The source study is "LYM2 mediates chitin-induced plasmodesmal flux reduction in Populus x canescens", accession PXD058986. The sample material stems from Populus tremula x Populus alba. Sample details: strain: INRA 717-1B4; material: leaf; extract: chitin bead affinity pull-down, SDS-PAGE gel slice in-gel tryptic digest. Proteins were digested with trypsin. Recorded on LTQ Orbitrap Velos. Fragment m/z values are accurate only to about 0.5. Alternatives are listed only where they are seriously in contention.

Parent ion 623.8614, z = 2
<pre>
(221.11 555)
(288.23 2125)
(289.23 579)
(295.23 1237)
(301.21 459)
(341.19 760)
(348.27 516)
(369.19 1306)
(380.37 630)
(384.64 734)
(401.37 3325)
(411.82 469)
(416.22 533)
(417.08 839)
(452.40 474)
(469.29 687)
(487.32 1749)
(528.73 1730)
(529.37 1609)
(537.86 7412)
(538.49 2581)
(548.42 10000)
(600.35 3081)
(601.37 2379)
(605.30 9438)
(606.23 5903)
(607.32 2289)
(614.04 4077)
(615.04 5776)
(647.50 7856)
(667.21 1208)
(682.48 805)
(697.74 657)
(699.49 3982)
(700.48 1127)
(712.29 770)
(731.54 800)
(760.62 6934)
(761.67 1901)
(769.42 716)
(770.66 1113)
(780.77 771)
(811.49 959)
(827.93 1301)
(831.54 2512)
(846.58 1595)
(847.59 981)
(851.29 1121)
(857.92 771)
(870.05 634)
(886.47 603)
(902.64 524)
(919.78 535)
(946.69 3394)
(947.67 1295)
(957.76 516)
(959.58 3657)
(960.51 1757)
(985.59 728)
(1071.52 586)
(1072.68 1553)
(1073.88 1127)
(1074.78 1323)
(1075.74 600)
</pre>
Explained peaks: y_2 +IR (288.23); y_3 +L (401.37); y_4 +F (548.42); y_5 +V (647.50); y_6 +L (760.62); y_7 +A (831.54); y_8 +D (946.69); y_9 +Q (1074.78); y_9(2+) (537.86); b_3 +TAQ (301.21); b_4 +D (416.22); b_5 +A (487.32); b_6 +L (600.35); b_7 +V (699.49); b_8 +F (846.58); b_9 +L (959.58); b_10 +I (1072.68); b_5-18 (469.29); b_7-17 (682.48); precursor-18(2+) (615.04); b_7 13C (700.48); y_6 13C (761.67); b_8 13C (847.59); y_8 13C (947.67); b_9 13C (960.51); b_10 13C (1073.88); y_9 13C (1075.74)
ID: TAQDALVFLIR
How sure: firm
Modified residues: none
Theoretical neutral mass: 1245.7081 Da
Precursor mass error: +0.1 ppm
Neutral mass: 1245.708 Da